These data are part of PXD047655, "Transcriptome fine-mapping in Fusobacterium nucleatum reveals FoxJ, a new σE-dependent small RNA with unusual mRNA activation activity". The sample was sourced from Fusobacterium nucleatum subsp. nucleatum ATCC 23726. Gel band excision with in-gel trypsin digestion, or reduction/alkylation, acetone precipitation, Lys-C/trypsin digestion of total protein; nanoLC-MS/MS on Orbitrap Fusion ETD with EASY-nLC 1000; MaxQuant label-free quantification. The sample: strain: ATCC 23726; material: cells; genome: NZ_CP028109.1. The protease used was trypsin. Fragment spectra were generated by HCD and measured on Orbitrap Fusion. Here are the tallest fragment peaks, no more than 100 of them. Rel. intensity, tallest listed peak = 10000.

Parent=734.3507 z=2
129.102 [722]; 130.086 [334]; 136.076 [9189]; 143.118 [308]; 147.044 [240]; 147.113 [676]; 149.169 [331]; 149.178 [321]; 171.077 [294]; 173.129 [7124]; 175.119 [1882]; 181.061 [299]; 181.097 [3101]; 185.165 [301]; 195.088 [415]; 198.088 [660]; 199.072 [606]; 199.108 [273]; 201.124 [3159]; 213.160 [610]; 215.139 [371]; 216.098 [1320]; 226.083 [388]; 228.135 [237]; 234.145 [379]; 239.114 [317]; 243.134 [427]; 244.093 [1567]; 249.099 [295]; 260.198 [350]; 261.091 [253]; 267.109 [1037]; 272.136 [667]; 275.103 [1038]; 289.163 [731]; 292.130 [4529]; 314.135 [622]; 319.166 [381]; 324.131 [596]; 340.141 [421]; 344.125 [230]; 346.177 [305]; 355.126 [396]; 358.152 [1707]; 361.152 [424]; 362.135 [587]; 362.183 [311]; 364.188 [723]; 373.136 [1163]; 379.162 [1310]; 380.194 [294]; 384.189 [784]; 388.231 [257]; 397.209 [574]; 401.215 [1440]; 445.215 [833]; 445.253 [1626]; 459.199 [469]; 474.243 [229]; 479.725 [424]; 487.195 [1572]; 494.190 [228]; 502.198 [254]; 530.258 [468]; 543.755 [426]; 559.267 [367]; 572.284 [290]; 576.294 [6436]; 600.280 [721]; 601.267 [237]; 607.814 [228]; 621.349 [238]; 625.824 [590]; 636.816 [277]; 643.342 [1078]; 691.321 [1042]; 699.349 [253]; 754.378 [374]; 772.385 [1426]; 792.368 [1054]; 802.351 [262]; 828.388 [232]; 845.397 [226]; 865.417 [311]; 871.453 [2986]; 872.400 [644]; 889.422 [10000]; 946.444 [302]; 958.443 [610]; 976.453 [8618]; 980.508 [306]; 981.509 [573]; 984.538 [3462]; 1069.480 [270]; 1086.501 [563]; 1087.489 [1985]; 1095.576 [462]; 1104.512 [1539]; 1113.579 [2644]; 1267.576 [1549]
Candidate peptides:
1) SIYQSPTDMGVNR 99%
Chemical formula: C61H98N18O22S
Calculated mass: 1466.6824 Da
Error: +3.0 ppm
Explained intensity: 64%
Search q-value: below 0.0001
Organism: Fusobacterium nucleatum
Labelled peaks: imm Y at 136.08 | a(2) at 173.13 | y(1) at 175.12 | internal-PT-H2O at 181.10 | internal-QS-H2O at 198.09 | internal-PT at 199.11 | b(2) at 201.12 | internal-QS at 216.10 | y(2)-NH3 at 272.14 | y(2) at 289.16 | internal-YQ at 292.13 | internal-PTD at 314.14 | b(3)-H2O at 346.18 | internal-YQS-H2O at 361.15 | b(3) at 364.19 | internal-YQS at 379.16 | y(3) at 388.23 | y(8)^2 at 445.22 | y(4) at 445.25 | y(9)-H2O^2 at 479.73 | internal-PTDMG at 502.20 | y(10)-H2O^2 at 543.76 | y(5)-NH3 at 559.27 | y(5) at 576.29 | internal-PTDMGV at 601.27 | y(6) at 691.32 | y(7) at 792.37 | y(8)-NH3 at 872.40 | y(8) at 889.42 | y(9)-H2O at 958.44 | y(9) at 976.45 | y(10)-H2O at 1086.50 | y(10)-NH3 at 1087.49 | y(10) at 1104.51 | y(11) at 1267.58